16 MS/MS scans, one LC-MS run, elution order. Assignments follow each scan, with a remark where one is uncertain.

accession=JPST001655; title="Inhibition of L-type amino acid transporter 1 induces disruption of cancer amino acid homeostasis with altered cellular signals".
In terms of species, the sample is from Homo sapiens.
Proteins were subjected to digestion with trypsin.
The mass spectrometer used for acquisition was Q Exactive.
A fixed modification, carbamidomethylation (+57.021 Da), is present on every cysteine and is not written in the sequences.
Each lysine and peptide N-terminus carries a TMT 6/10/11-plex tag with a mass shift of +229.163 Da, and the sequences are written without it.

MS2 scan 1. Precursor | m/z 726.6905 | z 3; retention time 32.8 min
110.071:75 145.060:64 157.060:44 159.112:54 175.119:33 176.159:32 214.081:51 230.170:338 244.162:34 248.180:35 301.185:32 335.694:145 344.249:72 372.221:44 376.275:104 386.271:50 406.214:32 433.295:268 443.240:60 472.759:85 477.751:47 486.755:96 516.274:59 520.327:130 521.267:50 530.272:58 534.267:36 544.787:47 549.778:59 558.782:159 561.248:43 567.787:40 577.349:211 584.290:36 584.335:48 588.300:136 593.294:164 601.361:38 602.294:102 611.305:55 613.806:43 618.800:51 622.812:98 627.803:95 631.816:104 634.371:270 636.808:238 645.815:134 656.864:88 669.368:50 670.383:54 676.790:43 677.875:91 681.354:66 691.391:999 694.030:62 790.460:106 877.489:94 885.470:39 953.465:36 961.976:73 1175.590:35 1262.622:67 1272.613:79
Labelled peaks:
376.28  y1+
433.30  y2+
520.33  y3+
577.35  y4+
634.37  y5+
691.39  y6+
790.46  y7+
877.49  y8+
386.27  b1+
244.16  b2++
601.36  b3+
301.19  b3++
584.34  b3-NH3+
670.38  b4-H3PO4+
335.69  b4-H3PO4++
885.47  b7-H3PO4+
443.24  b7-H3PO4++
486.76  b8-H3PO4++
530.27  b9-H3PO4++
558.78  b10-H3PO4++
602.29  b11-H3PO4++
645.82  b12-H3PO4++
694.03  parent-H3PO4+++
145.06  int. GS
230.17  intact tag
Top candidate: RTNS(+79.97)TGGSSGSSVGGGSGK
Certainty: 98%
Runners-up: none close

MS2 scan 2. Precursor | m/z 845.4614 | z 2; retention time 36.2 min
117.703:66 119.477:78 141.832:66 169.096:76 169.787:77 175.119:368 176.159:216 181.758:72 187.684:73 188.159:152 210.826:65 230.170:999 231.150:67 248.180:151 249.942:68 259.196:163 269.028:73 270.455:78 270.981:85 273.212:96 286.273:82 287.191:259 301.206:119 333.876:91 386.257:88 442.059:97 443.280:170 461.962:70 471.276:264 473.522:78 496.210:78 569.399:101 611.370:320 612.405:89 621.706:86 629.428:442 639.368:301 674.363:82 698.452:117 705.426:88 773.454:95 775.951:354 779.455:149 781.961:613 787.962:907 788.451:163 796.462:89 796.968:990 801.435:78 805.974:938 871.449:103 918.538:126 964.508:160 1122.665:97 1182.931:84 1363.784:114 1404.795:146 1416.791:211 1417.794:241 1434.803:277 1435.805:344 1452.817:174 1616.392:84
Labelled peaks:
175.12  y1+
629.43  y3+
287.19  b1+
471.28  b3+
639.37  b5+
612.41  y3-NH3+
698.45  y4-H3PO4+
259.20  a1+
443.28  a3+
611.37  a5+
796.46  parent-H3PO4++
230.17  intact tag
Top candidate: GPSPAPASS(+79.97)PKR
Certainty: 95%
Runners-up: none close

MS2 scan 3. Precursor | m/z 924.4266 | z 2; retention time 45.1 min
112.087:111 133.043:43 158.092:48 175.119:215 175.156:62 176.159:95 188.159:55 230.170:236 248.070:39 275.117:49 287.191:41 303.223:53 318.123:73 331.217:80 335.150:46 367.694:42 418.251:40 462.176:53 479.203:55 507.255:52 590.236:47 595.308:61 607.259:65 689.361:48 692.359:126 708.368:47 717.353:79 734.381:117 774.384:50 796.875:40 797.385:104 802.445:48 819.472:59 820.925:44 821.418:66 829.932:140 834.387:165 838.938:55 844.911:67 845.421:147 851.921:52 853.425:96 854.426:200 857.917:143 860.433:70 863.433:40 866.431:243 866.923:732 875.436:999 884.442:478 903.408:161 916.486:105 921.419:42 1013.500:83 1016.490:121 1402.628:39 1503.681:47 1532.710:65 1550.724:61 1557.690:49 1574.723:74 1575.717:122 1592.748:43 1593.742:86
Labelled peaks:
175.12  y1+
335.15  y2+
479.20  y4+
607.26  y6+
834.39  y9+
331.22  b1+
418.25  b2+
734.38  b4+
158.09  y1-NH3+
318.12  y2-NH3+
462.18  y4-NH3+
590.24  y6-NH3+
903.41  y10-H3PO4+
1016.49  y11-H3PO4+
717.35  b4-NH3+
916.49  b6-H3PO4+
708.37  b13-H3PO4++
303.22  a1+
875.44  parent-H3PO4++
112.09  imm R-NH3
133.04  imm C(cam)
230.17  intact tag
Top candidate: TSCRLS(+79.97)GGLGAGSCR
Certainty: 99%
Runners-up: none close

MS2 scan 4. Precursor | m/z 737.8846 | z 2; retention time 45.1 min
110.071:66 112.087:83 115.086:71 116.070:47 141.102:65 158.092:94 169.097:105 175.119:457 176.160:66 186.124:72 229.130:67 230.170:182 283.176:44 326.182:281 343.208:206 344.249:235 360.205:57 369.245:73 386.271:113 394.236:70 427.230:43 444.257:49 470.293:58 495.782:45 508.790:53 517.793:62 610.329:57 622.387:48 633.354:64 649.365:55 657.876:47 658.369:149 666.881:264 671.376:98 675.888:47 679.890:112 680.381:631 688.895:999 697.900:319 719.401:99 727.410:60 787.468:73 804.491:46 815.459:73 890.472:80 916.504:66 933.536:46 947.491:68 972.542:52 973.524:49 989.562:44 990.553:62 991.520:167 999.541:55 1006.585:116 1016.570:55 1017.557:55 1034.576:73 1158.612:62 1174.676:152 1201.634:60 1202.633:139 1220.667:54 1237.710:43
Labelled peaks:
175.12  y1+
343.21  y3+
444.26  y4+
386.27  b1+
158.09  y1-NH3+
229.13  y2-NH3+
326.18  y3-NH3+
427.23  y4-NH3+
727.41  y7-H3PO4+
890.47  y8-H3PO4+
991.52  y9-H3PO4+
470.29  b2-NH3+
633.35  b3-NH3+
719.40  b4-H3PO4+
933.54  b6-H3PO4+
1034.58  b7-H3PO4+
517.79  b7-H3PO4++
622.39  a3+
688.90  parent-H3PO4++
141.10  int. PA-CO
169.10  int. PA
112.09  imm R-NH3
230.17  intact tag
Top candidate: RTYS(+79.97)LTTPAR
Certainty: 90%
Runners-up: RTYSLT(+79.97)TPAR 5%
The peaks do not settle the modification site.

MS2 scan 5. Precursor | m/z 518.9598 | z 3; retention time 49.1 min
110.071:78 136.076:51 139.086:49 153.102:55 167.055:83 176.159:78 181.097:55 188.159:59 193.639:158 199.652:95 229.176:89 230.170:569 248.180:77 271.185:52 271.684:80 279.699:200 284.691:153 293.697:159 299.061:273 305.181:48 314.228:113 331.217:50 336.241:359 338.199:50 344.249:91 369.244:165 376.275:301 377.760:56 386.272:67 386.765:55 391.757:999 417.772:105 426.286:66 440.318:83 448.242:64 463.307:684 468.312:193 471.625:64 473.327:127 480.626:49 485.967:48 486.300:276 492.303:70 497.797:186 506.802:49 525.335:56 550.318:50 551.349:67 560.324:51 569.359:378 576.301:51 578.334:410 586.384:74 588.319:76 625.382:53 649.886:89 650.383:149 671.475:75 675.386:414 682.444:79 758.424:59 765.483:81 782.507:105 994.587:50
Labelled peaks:
376.28  y1+
463.31  y2+
578.33  y3+
675.39  y4+
338.20  y4++
386.27  b1+
193.64  b1++
586.38  b3+
293.70  b3++
560.32  y3-H2O+
758.42  y5-H3PO4+
576.30  y8-H2O++
468.31  b2-NH3+
569.36  b3-NH3+
284.69  b3-H2O++
682.44  b4-NH3+
782.51  b5-H3PO4+
391.76  b5-H3PO4++
994.59  b7-H3PO4+
497.80  b7-H3PO4++
486.30  parent-H3PO4+++
230.17  intact tag
Top candidate: RVTLT(+79.97)PDSK
Certainty: 99%
Runners-up: none close

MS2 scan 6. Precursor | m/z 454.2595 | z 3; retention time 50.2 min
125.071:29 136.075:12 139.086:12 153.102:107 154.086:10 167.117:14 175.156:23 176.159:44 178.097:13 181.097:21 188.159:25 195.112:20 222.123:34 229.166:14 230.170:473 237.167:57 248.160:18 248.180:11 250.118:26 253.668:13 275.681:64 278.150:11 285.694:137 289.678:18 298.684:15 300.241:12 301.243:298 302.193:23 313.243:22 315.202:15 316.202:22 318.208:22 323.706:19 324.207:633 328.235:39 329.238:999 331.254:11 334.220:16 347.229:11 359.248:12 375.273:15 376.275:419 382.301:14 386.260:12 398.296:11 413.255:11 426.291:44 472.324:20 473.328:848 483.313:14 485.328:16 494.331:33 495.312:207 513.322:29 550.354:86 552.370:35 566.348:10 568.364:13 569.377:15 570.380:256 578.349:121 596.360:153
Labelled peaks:
376.28  y1+
473.33  y2+
237.17  y2++
570.38  y3+
285.69  y3++
334.22  y4++
329.24  b1+
426.29  b2+
513.32  b3+
359.25  y1-NH3+
552.37  y3-H2O+
495.31  b3-H2O+
596.36  b4-H3PO4+
301.24  a1+
398.30  a2+
485.33  a3+
167.12  int. PP-CO
195.11  int. PP
230.17  intact tag
Top candidate: VPST(+79.97)PPPK
Certainty: 80%
Runners-up: VPS(+79.97)TPPPK 15%
The peaks do not settle the modification site.

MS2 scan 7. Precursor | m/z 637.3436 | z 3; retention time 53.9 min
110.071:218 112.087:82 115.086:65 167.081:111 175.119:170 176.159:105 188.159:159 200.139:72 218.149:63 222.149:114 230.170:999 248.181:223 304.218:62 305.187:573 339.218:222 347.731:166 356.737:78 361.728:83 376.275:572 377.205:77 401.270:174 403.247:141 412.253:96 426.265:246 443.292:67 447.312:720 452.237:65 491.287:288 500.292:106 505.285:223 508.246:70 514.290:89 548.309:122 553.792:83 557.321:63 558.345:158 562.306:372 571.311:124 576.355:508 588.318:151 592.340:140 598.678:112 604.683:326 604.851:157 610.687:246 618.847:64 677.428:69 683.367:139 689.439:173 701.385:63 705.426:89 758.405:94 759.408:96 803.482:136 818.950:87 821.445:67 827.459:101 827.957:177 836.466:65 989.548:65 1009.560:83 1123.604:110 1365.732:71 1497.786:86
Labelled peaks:
376.28  y1+
447.31  y2+
576.36  y3+
689.44  y4+
803.48  y5+
989.55  y7+
443.29  b2+
222.15  b2++
558.35  y3-H2O+
426.27  b2-NH3+
305.19  b4-H3PO4++
361.73  b5-H3PO4++
412.25  b6-H3PO4++
452.24  b6-H2O++
1009.56  b8-H3PO4+
505.29  b8-H3PO4++
1123.60  b9-H3PO4+
562.31  b9-H3PO4++
618.85  b10-H3PO4++
1365.73  b11-H3PO4+
683.37  b11-H3PO4++
604.68  parent-H3PO4+++
112.09  imm R-NH3
230.17  intact tag
Top candidate: GRPS(+79.97)LTGENLEAK
Certainty: 99%
Runners-up: none close

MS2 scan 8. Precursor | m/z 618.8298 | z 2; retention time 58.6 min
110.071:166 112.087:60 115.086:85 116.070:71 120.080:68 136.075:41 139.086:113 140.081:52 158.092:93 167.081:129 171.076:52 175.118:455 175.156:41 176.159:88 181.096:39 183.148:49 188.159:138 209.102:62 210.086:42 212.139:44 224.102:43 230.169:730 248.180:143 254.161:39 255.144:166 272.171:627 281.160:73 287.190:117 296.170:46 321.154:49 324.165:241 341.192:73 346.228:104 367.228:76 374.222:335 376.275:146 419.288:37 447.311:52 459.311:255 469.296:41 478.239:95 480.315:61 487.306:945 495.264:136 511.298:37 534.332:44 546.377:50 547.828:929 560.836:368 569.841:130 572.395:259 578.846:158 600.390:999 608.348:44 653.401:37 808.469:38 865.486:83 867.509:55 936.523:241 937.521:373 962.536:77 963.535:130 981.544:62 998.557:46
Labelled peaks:
175.12  y1+
272.17  y2+
287.19  b1+
374.22  b2+
487.31  b3+
600.39  b4+
158.09  y1-NH3+
254.16  y2-H2O+
255.14  y2-NH3+
341.19  y3-H3PO4+
469.30  b3-H2O+
867.51  b7-H3PO4+
346.23  a2+
459.31  a3+
572.40  a4+
569.84  parent-H3PO4++
112.09  imm R-NH3
230.17  intact tag
Top candidate: GSLLPTS(+79.97)PR
Certainty: 95%
Runners-up: none close

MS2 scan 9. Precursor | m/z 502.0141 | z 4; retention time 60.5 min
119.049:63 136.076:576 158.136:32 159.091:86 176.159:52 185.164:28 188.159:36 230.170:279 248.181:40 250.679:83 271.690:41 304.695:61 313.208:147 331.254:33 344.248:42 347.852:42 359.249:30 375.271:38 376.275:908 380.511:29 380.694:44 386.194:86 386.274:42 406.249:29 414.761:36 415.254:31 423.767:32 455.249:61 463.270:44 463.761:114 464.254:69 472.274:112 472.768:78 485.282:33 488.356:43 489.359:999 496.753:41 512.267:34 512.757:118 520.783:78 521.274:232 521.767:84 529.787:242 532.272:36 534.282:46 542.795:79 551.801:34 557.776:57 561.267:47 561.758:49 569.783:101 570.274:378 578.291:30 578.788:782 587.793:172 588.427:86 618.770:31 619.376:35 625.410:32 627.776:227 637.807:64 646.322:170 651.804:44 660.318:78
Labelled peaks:
376.28  y1+
489.36  y2+
588.43  y3+
386.27  b1+
271.69  b2++
380.51  b6+++
627.78  b7++
359.25  y1-NH3+
625.41  b3-H3PO4+
313.21  b3-H3PO4++
406.25  b4-H3PO4++
463.76  b5-H3PO4++
521.27  b6-H3PO4++
578.79  b7-H3PO4++
618.77  b7-H2O++
660.32  b8-H3PO4++
136.08  imm Y
159.09  imm W
230.17  intact tag
Top candidate: RRT(+79.97)WDDDYVLK
Certainty: 99%
Runners-up: none close

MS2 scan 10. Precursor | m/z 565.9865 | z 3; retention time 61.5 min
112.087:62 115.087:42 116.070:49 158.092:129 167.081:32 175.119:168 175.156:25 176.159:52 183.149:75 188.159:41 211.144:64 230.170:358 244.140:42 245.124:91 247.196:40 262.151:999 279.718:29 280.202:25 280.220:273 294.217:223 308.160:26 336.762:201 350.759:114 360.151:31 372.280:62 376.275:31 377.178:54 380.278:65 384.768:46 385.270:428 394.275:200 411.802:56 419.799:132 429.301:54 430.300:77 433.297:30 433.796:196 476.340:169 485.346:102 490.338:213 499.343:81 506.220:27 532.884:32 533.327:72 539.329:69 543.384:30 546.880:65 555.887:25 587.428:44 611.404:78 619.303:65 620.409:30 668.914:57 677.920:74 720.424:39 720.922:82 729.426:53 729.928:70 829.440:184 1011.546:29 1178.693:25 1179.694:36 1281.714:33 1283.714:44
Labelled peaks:
175.12  y1+
262.15  y2+
377.18  y3+
506.22  y4+
619.30  y5+
829.44  y7+
587.43  b1+
294.22  b1++
350.76  b2++
539.33  b5++
158.09  y1-NH3+
244.14  y2-H2O+
245.12  y2-NH3+
360.15  y3-NH3+
1011.55  y9-H3PO4+
385.27  b3-H3PO4++
433.80  b4-H3PO4++
490.34  b5-H3PO4++
546.88  b6-H3PO4++
611.40  b7-H3PO4++
668.91  b8-H3PO4++
533.33  parent-H3PO4+++
183.15  int. PI-CO
211.14  int. PI
112.09  imm R-NH3
230.17  intact tag
Top candidate: KLS(+79.97)PIIEDSR
Certainty: 99%
Runners-up: none close

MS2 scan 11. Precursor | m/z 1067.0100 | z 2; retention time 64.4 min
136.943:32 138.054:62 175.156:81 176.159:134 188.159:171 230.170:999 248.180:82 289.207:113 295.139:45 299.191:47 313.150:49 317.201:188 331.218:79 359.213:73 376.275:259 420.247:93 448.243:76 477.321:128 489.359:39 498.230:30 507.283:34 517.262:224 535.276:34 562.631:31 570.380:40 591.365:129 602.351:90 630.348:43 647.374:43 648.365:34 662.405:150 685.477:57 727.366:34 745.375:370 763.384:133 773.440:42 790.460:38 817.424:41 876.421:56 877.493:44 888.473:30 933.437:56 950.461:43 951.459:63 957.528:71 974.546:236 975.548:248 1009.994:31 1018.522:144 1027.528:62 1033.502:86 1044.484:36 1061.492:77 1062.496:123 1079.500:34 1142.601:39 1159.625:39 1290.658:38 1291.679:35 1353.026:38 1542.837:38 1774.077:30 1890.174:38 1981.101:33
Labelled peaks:
376.28  y1+
477.32  y2+
591.37  y3+
662.41  y4+
790.46  y5+
877.49  y6+
974.55  y7+
1159.63  y9+
1290.66  y10+
317.20  b1+
448.24  b2+
773.44  y5-NH3+
1142.60  y9-NH3+
517.26  b3-H3PO4+
630.35  b4-H3PO4+
745.38  b5-H3PO4+
876.42  b6-H3PO4+
933.44  b7-H3PO4+
1061.49  b8-H3PO4+
289.21  a1+
420.25  a2+
295.14  int. QPS-H2O
313.15  int. QPS
498.23  int. PSQAN
230.17  intact tag
975.55  y7+ 13C
Top candidate: SMS(+79.97)LDMGQPSQANTK
Certainty: 99%
Runners-up: none close

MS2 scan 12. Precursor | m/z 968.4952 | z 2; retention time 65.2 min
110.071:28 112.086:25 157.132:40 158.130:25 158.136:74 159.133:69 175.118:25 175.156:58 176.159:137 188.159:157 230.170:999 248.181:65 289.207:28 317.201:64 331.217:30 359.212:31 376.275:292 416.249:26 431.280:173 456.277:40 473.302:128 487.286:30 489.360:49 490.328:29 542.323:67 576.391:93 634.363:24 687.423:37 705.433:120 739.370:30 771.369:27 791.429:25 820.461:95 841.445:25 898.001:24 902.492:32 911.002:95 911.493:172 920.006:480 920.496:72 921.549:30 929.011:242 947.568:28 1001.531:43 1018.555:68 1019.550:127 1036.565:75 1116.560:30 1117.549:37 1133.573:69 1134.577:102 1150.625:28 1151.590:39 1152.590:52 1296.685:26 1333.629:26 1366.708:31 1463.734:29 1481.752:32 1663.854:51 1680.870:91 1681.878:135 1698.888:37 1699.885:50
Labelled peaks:
376.28  y1+
489.36  y2+
576.39  y3+
705.43  y4+
820.46  y5+
1296.69  y9+
317.20  b1+
473.30  b2+
687.42  y4-H2O+
456.28  b2-NH3+
542.32  b3-H3PO4+
1018.56  b7-H3PO4+
1133.57  b8-H3PO4+
289.21  a1+
112.09  imm R-NH3
230.17  intact tag
Top candidate: SRS(+79.97)FTLDDESLK
Certainty: 95%
Runners-up: none close

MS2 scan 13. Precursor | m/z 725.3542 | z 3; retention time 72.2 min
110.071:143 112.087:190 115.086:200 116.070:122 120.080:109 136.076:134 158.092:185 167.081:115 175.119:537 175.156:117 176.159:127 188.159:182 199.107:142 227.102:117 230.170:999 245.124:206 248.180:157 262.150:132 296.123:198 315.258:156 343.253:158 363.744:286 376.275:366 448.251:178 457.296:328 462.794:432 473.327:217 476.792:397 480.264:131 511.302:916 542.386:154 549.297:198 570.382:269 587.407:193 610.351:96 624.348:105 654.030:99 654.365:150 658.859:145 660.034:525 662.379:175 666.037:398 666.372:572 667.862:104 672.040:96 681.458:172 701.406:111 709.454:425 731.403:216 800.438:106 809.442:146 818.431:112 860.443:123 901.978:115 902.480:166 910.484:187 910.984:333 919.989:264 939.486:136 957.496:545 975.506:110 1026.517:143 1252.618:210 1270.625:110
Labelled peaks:
175.12  y1+
262.15  y2+
448.25  y4+
549.30  y5+
662.38  y6+
343.25  b1+
457.30  b3+
570.38  b4+
363.74  b5++
476.79  b7++
158.09  y1-NH3+
245.12  y2-NH3+
731.40  y7-H3PO4+
860.44  y8-H3PO4+
957.50  y9-H3PO4+
709.45  b5-NH3+
511.30  b8-H3PO4++
624.35  b10-H3PO4++
315.26  a1+
542.39  a4+
112.09  imm R-NH3
230.17  intact tag
Top candidate: LGGLRPES(+79.97)PES(+79.97)LTSVSR
Certainty: 95%
Runners-up: none close

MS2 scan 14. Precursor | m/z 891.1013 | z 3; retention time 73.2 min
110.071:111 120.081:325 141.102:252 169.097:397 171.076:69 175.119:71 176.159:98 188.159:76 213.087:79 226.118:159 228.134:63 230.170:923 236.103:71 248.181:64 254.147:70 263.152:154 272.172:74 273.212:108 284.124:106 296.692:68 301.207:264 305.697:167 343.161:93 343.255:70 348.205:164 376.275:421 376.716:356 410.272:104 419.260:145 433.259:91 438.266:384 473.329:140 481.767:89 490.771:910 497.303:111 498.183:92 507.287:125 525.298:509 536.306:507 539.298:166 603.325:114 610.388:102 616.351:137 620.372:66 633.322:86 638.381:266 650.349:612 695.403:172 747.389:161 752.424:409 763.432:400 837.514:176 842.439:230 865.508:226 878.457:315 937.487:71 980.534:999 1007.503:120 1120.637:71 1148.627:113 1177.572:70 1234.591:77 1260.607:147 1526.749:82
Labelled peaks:
376.28  y1+
536.31  y2+
650.35  y3+
763.43  y4+
878.46  y5+
1007.50  y6+
301.21  b1+
438.27  b2+
525.30  b3+
263.15  b3++
638.38  b4+
695.40  b5+
348.21  b5++
752.42  b6+
376.72  b6++
865.51  b7+
433.26  b7++
980.53  b8+
490.77  b8++
539.30  b9++
1148.63  b10+
633.32  y3-NH3+
1177.57  y8-H3PO4+
507.29  b3-H2O+
254.15  b3-H2O++
620.37  b4-H2O+
481.77  b8-H2O++
273.21  a1+
410.27  a2+
497.30  a3+
610.39  a4+
837.51  a7+
1120.64  a10+
141.10  int. PA-CO
169.10  int. PA
213.09  int. DP
228.13  int. LN
284.12  int. DPA
343.16  int. DLN
110.07  imm H
120.08  imm F
230.17  intact tag
Top candidate: AHSLGGLDPAFTS(+79.97)TEDLNCK
Certainty: 45%
Runners-up: AHSLGGLDPAFTST(+79.97)EDLNCK 35%; AHSLGGLDPAFT(+79.97)STEDLNCK 20%
The peaks do not settle the modification site.

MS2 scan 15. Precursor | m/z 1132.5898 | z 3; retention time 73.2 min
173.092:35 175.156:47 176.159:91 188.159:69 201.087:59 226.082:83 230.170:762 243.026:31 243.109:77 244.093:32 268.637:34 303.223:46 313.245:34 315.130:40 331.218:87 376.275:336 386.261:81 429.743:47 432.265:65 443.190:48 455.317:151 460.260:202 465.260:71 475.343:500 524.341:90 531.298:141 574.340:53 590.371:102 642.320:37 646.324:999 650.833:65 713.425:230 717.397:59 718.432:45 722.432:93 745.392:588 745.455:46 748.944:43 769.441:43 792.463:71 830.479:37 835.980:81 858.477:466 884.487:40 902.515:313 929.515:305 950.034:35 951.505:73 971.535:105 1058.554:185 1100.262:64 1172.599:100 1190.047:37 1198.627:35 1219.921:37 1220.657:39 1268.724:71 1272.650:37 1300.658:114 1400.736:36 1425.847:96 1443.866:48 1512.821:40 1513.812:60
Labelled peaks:
376.28  y1+
475.34  y2+
590.37  y3+
718.43  y4+
902.52  y6+
331.22  b1+
460.26  b2+
531.30  b3+
646.32  b4+
745.39  b5+
858.48  b6+
929.52  b7+
1058.55  b8+
1172.60  b9+
1300.66  b10+
1512.82  b12+
971.54  y7-H3PO4+
1425.85  y9-H3PO4+
713.43  y9-H3PO4++
748.94  y10-H3PO4++
792.46  y11-H3PO4++
835.98  y12-H3PO4++
950.03  y14-H3PO4++
1220.66  y19-H3PO4++
303.22  a1+
432.27  a2+
717.40  a5+
830.48  a6+
173.09  int. EA-CO
201.09  int. EA
226.08  int. EN-H2O
243.11  int. NQ
244.09  int. EN
315.13  int. AEN
443.19  int. AENQ
455.32  int. PK
230.17  intact tag
1513.81  b12+ 13C
Top candidate: TEADVLAENQVLDSSAPKS(+79.97)PSQDVK
Certainty: 98%
Runners-up: none close

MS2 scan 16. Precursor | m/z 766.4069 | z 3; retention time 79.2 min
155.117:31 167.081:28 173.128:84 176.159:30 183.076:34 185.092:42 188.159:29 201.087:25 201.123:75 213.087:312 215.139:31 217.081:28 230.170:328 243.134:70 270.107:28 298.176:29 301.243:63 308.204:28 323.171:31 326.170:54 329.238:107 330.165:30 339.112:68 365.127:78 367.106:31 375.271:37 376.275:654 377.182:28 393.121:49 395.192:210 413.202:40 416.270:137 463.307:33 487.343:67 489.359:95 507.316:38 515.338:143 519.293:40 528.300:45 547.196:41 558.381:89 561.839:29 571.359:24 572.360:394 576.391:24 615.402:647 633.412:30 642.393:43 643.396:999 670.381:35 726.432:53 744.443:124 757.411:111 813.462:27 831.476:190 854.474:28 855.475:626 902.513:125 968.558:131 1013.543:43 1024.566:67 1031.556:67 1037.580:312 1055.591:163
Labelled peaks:
376.28  y1+
489.36  y2+
329.24  b1+
416.27  b2+
515.34  b3+
572.36  b4+
643.40  b5+
855.48  b7+
968.56  b8+
1055.59  b9+
558.38  y3-H3PO4+
615.40  y4-H3PO4+
308.20  y4-H3PO4++
744.44  y5-H3PO4+
413.20  y5-NH3++
831.48  y6-H3PO4+
902.51  y7-H3PO4+
1031.56  y8-H3PO4+
1037.58  b9-H2O+
301.24  a1+
487.34  a3+
173.13  int. LS-CO
183.08  int. EA-H2O
185.09  int. PD-CO
201.09  int. EA
201.12  int. LS
213.09  int. PD
215.14  int. LE-CO
217.08  int. SE
243.13  int. LE
326.17  int. PDL
330.17  int. SLE
230.17  intact tag
Top candidate: VSVGAPDLSLEASEGS(+79.97)IK
Certainty: 75%
Runners-up: VSVGAPDLSLEAS(+79.97)EGSIK 25%
The peaks do not settle the modification site.